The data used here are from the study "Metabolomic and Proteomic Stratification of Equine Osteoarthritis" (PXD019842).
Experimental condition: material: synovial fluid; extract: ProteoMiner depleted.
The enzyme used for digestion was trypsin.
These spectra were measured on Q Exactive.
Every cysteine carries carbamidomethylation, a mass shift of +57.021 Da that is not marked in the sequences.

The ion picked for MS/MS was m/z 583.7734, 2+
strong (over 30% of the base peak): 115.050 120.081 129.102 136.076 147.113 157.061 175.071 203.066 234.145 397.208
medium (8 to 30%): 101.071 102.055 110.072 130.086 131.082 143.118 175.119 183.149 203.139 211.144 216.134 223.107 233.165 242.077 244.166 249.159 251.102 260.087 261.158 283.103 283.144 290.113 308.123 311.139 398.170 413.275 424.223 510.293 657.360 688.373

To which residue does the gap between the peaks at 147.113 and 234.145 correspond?
Observed 87.032, residue mass 87.032, matched to serine (S).

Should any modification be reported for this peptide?
No, nothing to report.

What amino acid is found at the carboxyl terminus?
K, that is, lysine.

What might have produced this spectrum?
SDGSYFLYSK [0.85]; SDGSYFIYSK [0.15]

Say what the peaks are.
y1: 147.11
y2: 234.15
y3: 397.21
y4: 510.29
y5: 657.36
b2: 203.07
b3: 260.09
y1-H2O: 129.10
y1-NH3: 130.09
y2-H2O: 216.13
b3-H2O: 242.08
a2: 175.07
int SY-CO: 223.11
int FL-CO: 233.17
int SY: 251.10
int FL: 261.16
int YF-CO: 283.14
int GSY-H2O: 290.11
int GSY: 308.12
int YF: 311.14
int SYF: 398.17
int YFL: 424.22
imm. F: 120.08
imm. Y: 136.08

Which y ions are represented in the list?
y1, y2, y3, y4 and y5.